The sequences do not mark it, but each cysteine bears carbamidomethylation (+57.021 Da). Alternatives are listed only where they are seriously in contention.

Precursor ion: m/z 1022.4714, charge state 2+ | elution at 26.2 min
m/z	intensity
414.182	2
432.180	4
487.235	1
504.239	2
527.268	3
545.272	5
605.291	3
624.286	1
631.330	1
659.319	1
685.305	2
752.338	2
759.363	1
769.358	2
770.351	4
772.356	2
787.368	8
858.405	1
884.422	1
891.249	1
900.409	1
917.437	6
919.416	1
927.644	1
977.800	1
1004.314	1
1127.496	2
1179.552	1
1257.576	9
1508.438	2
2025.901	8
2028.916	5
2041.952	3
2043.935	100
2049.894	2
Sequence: GSWTLNQPQDPSQTDQNK (0.90)
Modifications: none | Chemical formula: C85H130N26O33 | Monoisotopic mass: 2042.9294 Da | Precursor mass error: -0.5 ppm | Intensity explained: 80% | Cleavages seen: 8 of 17 | From protein: SusC-like TonB-dependent receptor (Fjoh_2020, A5FIC3) | Measured neutral mass: 2042.928 Da
Fragment ions: 504.239 y4, 605.291 y5, 917.437 y8, 1257.576 y11, 432.180 b4, 545.272 b5, 659.319 b6, 787.368 b7, 884.422 b8, 1127.496 b10, 900.409 y8-NH3, 414.182 b4-H2O, 527.268 b5-H2O, 769.358 b7-H2O, 770.351 b7-NH3, 2043.935 precursor

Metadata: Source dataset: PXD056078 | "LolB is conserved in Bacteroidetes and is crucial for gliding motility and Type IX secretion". The origin of the sample is Flavobacterium johnsoniae. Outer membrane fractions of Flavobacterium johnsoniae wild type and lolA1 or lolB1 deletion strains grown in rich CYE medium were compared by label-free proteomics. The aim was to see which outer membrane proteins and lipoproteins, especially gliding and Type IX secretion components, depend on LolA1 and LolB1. Protein digestion was performed with trypsin. Which instrument? timsTOF Pro.